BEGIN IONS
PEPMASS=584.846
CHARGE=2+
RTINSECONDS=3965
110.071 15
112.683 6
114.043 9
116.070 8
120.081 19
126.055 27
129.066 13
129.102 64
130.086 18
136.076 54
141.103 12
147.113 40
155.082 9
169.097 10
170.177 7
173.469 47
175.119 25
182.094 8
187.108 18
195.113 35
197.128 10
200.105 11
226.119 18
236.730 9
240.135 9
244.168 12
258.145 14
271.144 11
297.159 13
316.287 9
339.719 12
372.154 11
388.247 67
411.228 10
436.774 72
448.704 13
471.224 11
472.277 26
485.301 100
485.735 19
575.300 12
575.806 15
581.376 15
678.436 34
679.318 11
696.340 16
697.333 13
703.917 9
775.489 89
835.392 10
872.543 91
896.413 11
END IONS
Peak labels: {"y1": 175.119, "y5": 581.376, "y6": 678.436, "y6^2+": 339.719, "y7": 775.489, "y7^2+": 388.247, "y8": 872.543, "y8^2+": 436.774, "y9^2+": 485.301, "b2": 129.066, "b3": 200.105, "b4": 297.159, "b3-18": 182.094, "internal-AP-28": 141.103, "internal-AP": 169.097, "internal-PP": 195.113, "internal-PV": 197.128, "internal-AAP": 240.135}
Rank 1: GAAPPPPPPVIR (prob. 99%)
PTMs: none; Chemical formula: C55H89N15O13; Calculated mass: 1167.6764 Da; Intensity explained: 51%; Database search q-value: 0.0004; From protein: WAS/WASL-interacting protein family member 2 (WIPF2, Q8TF74); Taxon: Homo sapiens; Residues the ladder does not order: G1-A2, P8-I11

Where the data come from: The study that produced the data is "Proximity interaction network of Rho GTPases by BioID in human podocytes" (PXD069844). The biological material was derived from Homo sapiens. Recorded for this sample: material: immortalized podocytes, streptavidin pulldown; treatment: BioID bait Cdc42; genotype: wild type. Proteins were cut into peptides with trypsin. The instrument in this experiment was Orbitrap Fusion.